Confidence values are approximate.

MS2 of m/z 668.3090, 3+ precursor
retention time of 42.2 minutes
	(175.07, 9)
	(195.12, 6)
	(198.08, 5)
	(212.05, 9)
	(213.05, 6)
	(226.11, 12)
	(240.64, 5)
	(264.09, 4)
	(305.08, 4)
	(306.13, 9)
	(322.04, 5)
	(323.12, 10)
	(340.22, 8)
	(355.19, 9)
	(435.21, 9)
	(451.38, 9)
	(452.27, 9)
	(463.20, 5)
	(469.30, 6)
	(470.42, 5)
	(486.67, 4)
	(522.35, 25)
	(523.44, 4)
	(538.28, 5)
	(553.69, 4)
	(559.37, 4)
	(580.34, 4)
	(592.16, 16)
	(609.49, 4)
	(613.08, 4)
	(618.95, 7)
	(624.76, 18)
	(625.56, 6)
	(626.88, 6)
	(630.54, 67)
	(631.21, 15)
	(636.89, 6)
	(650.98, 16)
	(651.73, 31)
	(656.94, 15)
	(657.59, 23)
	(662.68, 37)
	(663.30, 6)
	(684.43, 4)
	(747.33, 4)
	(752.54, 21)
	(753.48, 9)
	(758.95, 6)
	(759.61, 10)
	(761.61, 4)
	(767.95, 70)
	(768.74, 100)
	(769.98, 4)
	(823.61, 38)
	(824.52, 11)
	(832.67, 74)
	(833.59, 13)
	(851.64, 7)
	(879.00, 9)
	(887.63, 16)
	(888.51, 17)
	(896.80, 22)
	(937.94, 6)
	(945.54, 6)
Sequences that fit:
- NPQEPGRDEEVTEAFER, 99%
Modified residues: none
Calculated monoisotopic mass: 2001.9028 Da
Precursor error: +1.2 ppm
Cleavages seen: 11 of 16
Annotation:
* 175.07 = y1
* 195.12 = b2-NH3
* 212.05 = b2
* 340.22 = b3
* 451.38 = y3
* 452.27 = b4-NH3
* 469.30 = b4
* 522.35 = y4
* 523.44 = y4 13C
* 613.08 = y10^2+
* 630.54 = y16^3+
* 651.73 = y5
* 662.68 = parent-H2O^3+
* 752.54 = y6
* 753.48 = y6 13C
* 767.95 = y13^2+
* 823.61 = y14-H2O^2+
* 832.67 = y14^2+
* 851.64 = y7
* 887.63 = y15-H2O^2+
* 896.80 = y15^2+

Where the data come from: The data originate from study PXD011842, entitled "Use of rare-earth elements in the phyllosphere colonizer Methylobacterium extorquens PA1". Material from Methylorubrum extorquens PA1 was analysed. Sample details: strain: PA1; material: bacterial cells. Proteolytic enzyme: trypsin. MS instrument: Orbitrap Fusion | fragmentation: HCD. Fragments were measured at unit resolution, so match them within 0.5 m/z.